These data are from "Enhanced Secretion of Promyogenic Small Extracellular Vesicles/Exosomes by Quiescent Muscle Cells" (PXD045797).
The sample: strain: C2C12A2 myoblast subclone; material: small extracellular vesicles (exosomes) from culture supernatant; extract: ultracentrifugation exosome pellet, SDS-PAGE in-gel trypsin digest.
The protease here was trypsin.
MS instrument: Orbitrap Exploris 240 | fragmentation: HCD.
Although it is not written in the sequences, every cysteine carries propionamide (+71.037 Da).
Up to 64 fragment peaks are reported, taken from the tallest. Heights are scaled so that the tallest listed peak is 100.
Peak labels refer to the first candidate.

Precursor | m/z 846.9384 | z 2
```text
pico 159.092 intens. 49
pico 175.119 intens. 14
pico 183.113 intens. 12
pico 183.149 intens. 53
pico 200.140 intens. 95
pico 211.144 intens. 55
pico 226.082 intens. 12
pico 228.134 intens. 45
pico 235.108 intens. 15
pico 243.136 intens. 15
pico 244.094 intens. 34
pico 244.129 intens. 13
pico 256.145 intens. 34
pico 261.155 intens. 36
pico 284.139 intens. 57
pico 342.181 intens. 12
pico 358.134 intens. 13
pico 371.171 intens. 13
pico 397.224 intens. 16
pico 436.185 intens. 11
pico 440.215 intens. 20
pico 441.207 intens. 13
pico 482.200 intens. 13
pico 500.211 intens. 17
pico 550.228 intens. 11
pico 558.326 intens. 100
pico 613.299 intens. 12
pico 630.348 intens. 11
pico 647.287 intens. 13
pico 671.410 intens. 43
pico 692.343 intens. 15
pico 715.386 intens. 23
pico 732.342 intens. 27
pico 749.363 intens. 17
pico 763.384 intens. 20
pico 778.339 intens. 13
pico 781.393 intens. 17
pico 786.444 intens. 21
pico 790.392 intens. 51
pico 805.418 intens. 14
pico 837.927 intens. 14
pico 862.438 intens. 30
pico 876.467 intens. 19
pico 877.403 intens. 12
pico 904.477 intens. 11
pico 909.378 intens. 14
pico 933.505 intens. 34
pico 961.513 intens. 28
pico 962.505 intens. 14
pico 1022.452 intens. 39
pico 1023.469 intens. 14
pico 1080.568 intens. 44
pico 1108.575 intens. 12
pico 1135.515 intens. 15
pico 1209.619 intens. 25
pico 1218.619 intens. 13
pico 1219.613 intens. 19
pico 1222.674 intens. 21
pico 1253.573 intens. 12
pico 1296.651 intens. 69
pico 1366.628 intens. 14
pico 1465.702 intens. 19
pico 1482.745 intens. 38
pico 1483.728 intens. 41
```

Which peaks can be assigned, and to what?
- W immonium, 159.092
- a2, 183.149
- internal LN-28, 200.140
- b2, 211.144
- internal LN, 228.134
- y2-17, 244.129
- internal PW-28, 256.145
- y2, 261.155
- internal PW, 284.139
- internal PWS, 371.171
- b3, 397.224
- internal PWSE, 500.211
- internal WSEF, 550.228
- y5, 558.326
- b5, 613.299
- internal PWSEF, 647.287
- y6, 671.410
- y13-18^2, 781.393
- y7, 786.444
- y13^2, 790.392
- prec-18^2, 837.927
- y8, 933.505
- b8, 1022.452
- y9, 1080.568
- y10, 1209.619
- y11, 1296.651
- y12-17, 1465.702
- y12, 1482.745

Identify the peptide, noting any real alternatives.
* IPWSEFFDLPSLNK, probability 0.99

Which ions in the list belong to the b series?
b2, b3, b5 and b8.

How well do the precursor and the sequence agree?
m/z (calc) = 846.9352; error = +3.7 ppm.